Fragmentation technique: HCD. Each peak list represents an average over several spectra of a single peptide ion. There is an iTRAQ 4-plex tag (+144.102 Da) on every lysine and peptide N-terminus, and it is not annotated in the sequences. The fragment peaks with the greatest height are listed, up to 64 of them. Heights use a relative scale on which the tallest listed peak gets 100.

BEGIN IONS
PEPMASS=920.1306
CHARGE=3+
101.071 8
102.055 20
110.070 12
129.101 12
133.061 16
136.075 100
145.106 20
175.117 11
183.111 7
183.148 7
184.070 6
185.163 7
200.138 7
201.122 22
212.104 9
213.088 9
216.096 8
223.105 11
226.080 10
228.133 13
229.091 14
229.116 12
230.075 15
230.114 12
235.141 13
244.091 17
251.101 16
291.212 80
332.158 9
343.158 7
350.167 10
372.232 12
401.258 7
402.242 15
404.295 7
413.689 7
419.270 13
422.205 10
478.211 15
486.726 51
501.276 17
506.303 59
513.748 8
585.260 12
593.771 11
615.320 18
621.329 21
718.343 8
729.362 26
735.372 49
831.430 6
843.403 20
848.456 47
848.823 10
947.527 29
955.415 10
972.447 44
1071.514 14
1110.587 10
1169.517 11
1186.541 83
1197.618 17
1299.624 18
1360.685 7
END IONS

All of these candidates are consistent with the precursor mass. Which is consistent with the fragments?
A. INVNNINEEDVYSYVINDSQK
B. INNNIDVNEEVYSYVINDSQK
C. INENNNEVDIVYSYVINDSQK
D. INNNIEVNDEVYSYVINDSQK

Answer: C
Series b and y, matched ions: 12 for A, 12 for B, 19 for C and 12 for D.

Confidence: almost certain, 99%
Peak identities: 101.07 = immonium Q; 102.06 = immonium E; 136.08 = immonium Y; 145.11 = tag ion; 200.14 = int. IN-28; 201.12 = int. EV-28; 216.10 = int. SQ; 223.11 = int. YS-28; 226.08 = int. NE-18; 228.13 = int. IN; 229.09 = int. NN; 229.12 = int. EV; 230.08 = int. ND; 244.09 = int. NE; 251.10 = int. YS; 291.21 = y1; 332.16 = int. VYS-18; 343.16 = int. NEV; 350.17 = int. VYS; 372.23 = b2; 401.26 = y2-18; 402.24 = y2-17; 419.27 = y2; 501.28 = b3; 506.30 = y3; 615.32 = b4; 621.33 = y4; 718.34 = y5-17; 729.36 = b5; 735.37 = y5; 831.43 = y6-17; 843.40 = b6; 848.46 = y6; 947.53 = y7; 955.42 = b7-17; 972.45 = b7; 1071.51 = b8; 1110.59 = y8; 1169.52 = b9-17; 1186.54 = b9; 1197.62 = y9; 1299.62 = b10; 1360.69 = y10